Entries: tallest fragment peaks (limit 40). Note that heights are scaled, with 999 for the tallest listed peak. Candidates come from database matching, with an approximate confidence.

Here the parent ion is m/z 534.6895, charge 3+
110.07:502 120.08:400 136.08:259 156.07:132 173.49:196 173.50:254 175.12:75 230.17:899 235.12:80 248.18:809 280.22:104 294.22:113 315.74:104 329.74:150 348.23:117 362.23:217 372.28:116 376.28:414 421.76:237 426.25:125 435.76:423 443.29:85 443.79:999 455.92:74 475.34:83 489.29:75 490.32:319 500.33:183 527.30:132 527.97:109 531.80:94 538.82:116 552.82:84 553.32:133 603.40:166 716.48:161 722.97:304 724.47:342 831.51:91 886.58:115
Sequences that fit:
1) [TMT6plex]-K[TMT6plex]ALDLINK[TMT6plex] - near certain, 99%
Mods: a TMT 6/10/11-plex tag on the N-terminus, a TMT 6/10/11-plex tag on K1 and a TMT 6/10/11-plex tag on K8; Molecular formula: C65[13C]12H135N14[15N]3O18; Precursor error: -1.1 ppm; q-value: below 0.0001; Order not fixed by the main ion series: none
Fragment matches: 230.17 (tag ion), 294.22 (b1++), 329.74 (b2++), 376.28 (y1), 443.79 (b4++), 490.32 (y2), 500.33 (b5++), 603.40 (y3), 716.48 (y4), 831.51 (y5), 886.58 (b4)

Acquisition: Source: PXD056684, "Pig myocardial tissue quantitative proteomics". The specimen is from Sus scrofa domesticus. Sample details: strain: Large White; material: myocardial tissue. The sample was digested using trypsin. Acquired on Orbitrap Fusion with HCD.